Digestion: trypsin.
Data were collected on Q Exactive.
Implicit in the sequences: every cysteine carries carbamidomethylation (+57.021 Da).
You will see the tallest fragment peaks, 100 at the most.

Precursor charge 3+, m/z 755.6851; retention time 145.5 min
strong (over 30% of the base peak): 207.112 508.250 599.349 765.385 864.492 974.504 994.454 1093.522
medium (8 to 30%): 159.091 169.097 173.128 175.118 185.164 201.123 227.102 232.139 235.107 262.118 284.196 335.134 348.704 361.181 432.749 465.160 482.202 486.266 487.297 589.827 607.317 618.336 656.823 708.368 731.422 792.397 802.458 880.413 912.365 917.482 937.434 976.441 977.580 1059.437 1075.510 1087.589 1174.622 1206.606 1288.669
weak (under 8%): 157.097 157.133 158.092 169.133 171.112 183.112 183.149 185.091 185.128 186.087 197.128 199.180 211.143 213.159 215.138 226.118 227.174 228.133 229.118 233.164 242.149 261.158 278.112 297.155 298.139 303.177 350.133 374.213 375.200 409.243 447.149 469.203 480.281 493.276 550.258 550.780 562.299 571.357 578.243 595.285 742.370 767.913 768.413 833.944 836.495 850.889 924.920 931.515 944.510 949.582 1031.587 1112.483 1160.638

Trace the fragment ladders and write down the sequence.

Precursor record: m/z 755.6851 | charge 3+ | neutral mass 2264.033 Da.

Start at 19.018 (water plus a proton) and follow the y series from the C-terminus:
y1 175.118: +156.100 = R
y2 232.139: +57.021 = G
y3 361.181: +129.042 = E
y4 508.250: +147.069 = F
y5 607.317: +99.067 = V
y6 708.368: +101.051 = T
y7 765.385: +57.017 = G
y8 880.413: +115.028 = D
y9 937.434: +57.021 = G
y10 994.454: +57.020 = G
y11 1093.522: +99.068 = V
y12 1206.606: +113.084 = L/I
MH+ - last y ion: 1058.43 = unidentified residues

b ladder from the N-terminus, baseline proton = 1.007:
b2 235.107: +234.100 = tentatively A + Y, or F + S, or H + P, order unknown
b3 350.133: +115.026 = D
b4 465.160: +115.027 = D
b5 578.243: +113.083 = L/I
b? 912.365: +334.122 = unidentified residues
b? 1059.437: +147.072 = F

What the steps support is [234.100 Da]DDL[334.122 Da]FLVGGDGTVFEGR; they leave the rest open. L is written for L/I.

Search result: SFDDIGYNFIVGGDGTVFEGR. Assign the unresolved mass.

234.100 = SF (calculated 234.100)
334.122 = GYN (calculated 334.128)
Total: 2264.039 Da calculated, 2264.033 Da from the precursor.

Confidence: very strong, 99%
Identified fragments: 157.097 [internal VG] | 158.092 [y1-NH3+] | 171.112 [internal IG] | 173.128 [internal TV-CO] | 175.118 [y1+] | 183.112 [internal TV-H2O] | 185.164 [internal IV-CO] | 201.123 [internal TV] | 207.112 [a2+] | 213.159 [internal IV] | 229.118 [internal DI] | 232.139 [y2+] | 233.164 [internal FI-CO] | 235.107 [b2+] | 261.158 [internal FI] | 262.118 [internal NF] | 278.112 [internal YN] | 335.134 [internal GYN] | 350.133 [b3+] | 361.181 [y3+] | 375.200 [internal NFI] | 447.149 [b4-H2O+] | 465.160 [b4+] | 482.202 [internal GYNF] | 508.250 [y4+] | 578.243 [b5+] | 607.317 [y5+] | 708.368 [y6+] | 765.385 [y7+] | 880.413 [y8+] | 912.365 [b8+] | 937.434 [y9+] | 976.441 [y10-H2O+] | 994.454 [y10+] | 1059.437 [b9+] | 1075.510 [y11-H2O+] | 1093.522 [y11+] | 1206.606 [y12+]